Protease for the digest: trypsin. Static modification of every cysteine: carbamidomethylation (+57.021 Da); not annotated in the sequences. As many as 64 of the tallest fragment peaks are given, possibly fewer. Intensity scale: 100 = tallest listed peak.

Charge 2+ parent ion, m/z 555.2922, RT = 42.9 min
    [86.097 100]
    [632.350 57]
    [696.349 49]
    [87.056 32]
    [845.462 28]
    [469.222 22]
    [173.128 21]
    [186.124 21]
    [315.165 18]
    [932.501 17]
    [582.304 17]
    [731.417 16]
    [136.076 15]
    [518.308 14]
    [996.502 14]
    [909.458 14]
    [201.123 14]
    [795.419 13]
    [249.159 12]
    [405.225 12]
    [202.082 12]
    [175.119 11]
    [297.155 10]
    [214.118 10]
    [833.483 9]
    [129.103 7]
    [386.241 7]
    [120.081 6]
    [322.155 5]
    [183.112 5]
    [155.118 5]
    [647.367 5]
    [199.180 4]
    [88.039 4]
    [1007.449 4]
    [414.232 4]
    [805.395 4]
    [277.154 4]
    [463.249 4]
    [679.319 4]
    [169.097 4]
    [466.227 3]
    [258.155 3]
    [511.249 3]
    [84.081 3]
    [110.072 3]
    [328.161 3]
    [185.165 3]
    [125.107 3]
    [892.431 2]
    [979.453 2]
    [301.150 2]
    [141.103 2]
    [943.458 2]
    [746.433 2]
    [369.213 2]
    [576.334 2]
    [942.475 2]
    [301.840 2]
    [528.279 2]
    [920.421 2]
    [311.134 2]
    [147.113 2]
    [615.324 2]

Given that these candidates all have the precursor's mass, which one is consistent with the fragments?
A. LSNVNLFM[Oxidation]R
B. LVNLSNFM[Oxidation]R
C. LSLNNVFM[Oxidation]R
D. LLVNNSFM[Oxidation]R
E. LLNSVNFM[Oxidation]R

A, which is LSNVNLFM[Oxidation]R. Matched ions (b and y): 12 for A, 4 for B, 6 for C, 4 for D and 4 for E.

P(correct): 0.99
Peak assignments: 86.097 is imm. L/I, 87.056 is imm. N, 120.081 is imm. F, 173.128 is a2, 175.119 is y1, 183.112 is b2-H2O, 186.124 is internal NV-CO, 201.123 is b2, 202.082 is internal SN, 214.118 is internal NV, 258.155 is y2-CH4SO, 297.155 is b3-H2O, 301.150 is internal SNV, 315.165 is b3, 322.155 is y2, 328.161 is internal NVN, 386.241 is a4, 405.225 is y3-CH4SO, 414.232 is b4, 469.222 is y3, 511.249 is b5-NH3, 518.308 is y4-CH4SO, 528.279 is b5, 582.304 is y4, 632.350 is y5-CH4SO, 679.319 is y5-NH3, 696.349 is y5, 731.417 is y6-CH4SO, 795.419 is y6, 845.462 is y7-CH4SO, 892.431 is y7-NH3, 909.458 is y7, 979.453 is y8-NH3, 996.502 is y8